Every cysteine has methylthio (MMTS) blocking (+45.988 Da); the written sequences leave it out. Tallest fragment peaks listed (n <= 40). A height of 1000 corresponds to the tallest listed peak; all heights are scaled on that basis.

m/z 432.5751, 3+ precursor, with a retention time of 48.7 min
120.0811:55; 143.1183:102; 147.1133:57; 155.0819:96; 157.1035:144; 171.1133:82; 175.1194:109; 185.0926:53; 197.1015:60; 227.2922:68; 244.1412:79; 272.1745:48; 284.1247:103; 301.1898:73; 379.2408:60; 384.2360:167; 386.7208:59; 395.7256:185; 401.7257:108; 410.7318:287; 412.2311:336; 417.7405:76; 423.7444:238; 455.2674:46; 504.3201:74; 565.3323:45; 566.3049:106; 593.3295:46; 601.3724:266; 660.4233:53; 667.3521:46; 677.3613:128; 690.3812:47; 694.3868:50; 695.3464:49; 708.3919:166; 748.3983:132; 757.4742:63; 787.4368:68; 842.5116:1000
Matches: {"RSPAPGEPPFIK": "99%"}
Formula: C60H94N16O16 | Mass error: +0.1 ppm | Explained intensity: 30% | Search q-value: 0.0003 | Observed mass: 1294.703 Da | Peptide ends: one end was not made by the enzyme | Order not shown by the fragments: R1-S2, P3-A4, P9-I11
Matched peaks:
120.0811  Imm-F
147.1133  y1
244.1412  b2
284.1247  internal PGE
301.1898  y5 2+
384.2360  a4
412.2311  b4
455.2674  internal PPFI
504.3201  y4
566.3049  b6
601.3724  y5
667.3521  a7
695.3464  b7
787.4368  y7

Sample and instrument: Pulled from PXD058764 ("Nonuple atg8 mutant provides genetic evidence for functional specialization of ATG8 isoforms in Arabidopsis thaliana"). Sample organism: Arabidopsis thaliana. Experimental condition: strain: Col-0; material: seedlings, 7-day-old; extract: streptavidin pull-down of biotinylated proteins, on-bead trypsin digest. The protease used was trypsin. Mass spectrometer Orbitrap Exploris 480, fragmentation HCD.